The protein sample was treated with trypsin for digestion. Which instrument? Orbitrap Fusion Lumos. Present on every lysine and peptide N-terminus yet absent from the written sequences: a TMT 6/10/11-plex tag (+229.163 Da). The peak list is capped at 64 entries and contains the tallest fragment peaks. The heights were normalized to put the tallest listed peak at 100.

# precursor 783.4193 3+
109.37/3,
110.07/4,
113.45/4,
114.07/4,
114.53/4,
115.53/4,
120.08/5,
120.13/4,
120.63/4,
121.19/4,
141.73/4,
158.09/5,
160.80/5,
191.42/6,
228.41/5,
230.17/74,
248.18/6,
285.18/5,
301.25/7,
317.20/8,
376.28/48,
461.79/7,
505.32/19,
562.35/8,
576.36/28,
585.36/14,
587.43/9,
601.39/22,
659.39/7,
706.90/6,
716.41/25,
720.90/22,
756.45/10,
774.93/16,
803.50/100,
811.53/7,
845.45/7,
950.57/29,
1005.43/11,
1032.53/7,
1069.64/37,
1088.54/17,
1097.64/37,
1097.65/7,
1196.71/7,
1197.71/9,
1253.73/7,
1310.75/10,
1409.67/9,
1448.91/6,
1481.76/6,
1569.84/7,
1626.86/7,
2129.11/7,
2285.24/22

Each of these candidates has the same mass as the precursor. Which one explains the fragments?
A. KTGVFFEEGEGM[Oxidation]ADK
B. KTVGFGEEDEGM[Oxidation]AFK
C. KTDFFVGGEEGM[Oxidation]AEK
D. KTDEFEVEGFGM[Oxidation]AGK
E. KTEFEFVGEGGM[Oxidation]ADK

KTDFFVGGEEGM[Oxidation]AEK, candidate C.

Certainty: firm, 99%
Peak assignments: 803.50 b3 | 230.17 cleaved tag | 376.28 y1 | 1097.64 b5 | 1069.64 a5 | 950.57 b4 | 576.36 y3 | 716.41 y5-CH4SO | 505.32 y2 | 1088.54 y9-CH4SO | 1310.75 b8 | 587.43 b1 | 1197.71 b6 isotope | 845.45 y6-CH4SO | 1253.73 b7 | 659.39 y4-CH4SO | 1196.71 b6 | 1481.76 y12-CH4SO | 120.08 immonium F